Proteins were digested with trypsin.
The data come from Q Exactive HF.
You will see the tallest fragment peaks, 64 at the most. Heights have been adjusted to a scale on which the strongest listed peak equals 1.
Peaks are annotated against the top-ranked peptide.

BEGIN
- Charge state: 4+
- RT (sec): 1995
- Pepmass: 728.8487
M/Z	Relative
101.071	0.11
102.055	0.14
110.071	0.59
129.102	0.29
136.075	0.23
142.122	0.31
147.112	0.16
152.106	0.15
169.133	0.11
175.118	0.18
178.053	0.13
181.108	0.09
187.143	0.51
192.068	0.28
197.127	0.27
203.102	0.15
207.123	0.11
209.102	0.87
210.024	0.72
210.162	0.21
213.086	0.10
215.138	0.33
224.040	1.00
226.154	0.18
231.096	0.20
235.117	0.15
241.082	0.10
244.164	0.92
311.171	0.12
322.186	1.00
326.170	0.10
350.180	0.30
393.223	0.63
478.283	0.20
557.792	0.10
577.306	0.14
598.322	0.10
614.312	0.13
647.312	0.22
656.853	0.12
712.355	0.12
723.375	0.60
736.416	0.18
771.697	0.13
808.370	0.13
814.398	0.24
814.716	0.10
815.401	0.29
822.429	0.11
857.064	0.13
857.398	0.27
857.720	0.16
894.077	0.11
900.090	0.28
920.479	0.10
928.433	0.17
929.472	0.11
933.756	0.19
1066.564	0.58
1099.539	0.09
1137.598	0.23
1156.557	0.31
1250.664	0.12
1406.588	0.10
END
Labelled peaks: y1 +K = 147.112; y2 +P = 244.164; y4 +PH = 478.283; y7 +SSY = 815.401; y10 +NGL = 1099.539; y11 +G = 1156.557; y12^2+ +H = 647.312; y22^3+ = 857.064; y23^3+ +E = 900.090; y24^3+ +T = 933.756; b2 +LT = 215.138; y1-H2O = 129.102; y2-H2O = 226.154; b2-H2O = 197.127; b3-H2O = 326.170; a2 = 187.143; immonium Q = 101.071; immonium E = 102.055; immonium H = 110.071; immonium Y = 136.075; y22^3+ M+1 = 857.398
Match: LTEEQMNNFRQEVHGNGLSSYPHPK, probability 90%
Modified residues: none
Chemical formula: C125H190N38O41S
Matched intensity: 35%
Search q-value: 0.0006
Stretches of unproven order: E4-V13, N16-L18, S19-Y21, P22-H23